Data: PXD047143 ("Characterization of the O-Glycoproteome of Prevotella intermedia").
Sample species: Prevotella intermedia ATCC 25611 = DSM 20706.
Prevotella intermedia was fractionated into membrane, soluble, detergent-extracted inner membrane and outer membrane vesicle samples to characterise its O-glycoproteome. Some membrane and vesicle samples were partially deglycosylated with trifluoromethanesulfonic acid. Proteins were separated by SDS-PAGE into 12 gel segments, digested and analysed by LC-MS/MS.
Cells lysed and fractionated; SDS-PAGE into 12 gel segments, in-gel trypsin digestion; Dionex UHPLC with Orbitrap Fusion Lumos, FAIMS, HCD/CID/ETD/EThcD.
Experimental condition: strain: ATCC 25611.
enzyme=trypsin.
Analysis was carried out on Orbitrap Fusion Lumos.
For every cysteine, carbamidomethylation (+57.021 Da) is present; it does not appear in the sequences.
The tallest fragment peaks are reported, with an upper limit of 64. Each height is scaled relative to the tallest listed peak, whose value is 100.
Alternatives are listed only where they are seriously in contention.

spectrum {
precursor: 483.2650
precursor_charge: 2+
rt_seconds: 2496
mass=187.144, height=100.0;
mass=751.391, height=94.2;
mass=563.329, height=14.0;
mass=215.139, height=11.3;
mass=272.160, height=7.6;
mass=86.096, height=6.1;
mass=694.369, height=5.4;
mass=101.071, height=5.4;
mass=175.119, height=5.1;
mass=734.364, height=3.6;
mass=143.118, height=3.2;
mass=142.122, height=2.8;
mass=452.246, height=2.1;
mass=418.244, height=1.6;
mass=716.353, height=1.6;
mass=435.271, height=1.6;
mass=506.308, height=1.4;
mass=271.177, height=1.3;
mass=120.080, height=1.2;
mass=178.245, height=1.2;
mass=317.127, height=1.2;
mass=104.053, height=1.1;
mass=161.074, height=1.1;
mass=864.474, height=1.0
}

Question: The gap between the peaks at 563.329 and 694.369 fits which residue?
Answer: For a gap of 131.040, the match is methionine (M), with residue mass 131.040.

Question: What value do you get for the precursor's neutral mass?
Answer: That works out to 964.515 Da: (m/z − 1.00728) × 2.

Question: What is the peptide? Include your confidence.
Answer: TIGMGAFLR
Chance of being right: 99%
Close rivals: nothing close

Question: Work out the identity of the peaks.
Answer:
a(2): 187.14
y(7): 751.39
y(5): 563.33
b(2): 215.14
b(3): 272.16
imm. L/I: 86.10
y(6): 694.37
y(1): 175.12
y(7)-17: 734.36
y(3)-17: 418.24
y(3): 435.27
y(4): 506.31
y(2)-17: 271.18
imm. F: 120.08
int. GMGA: 317.13
imm. M: 104.05
y(8): 864.47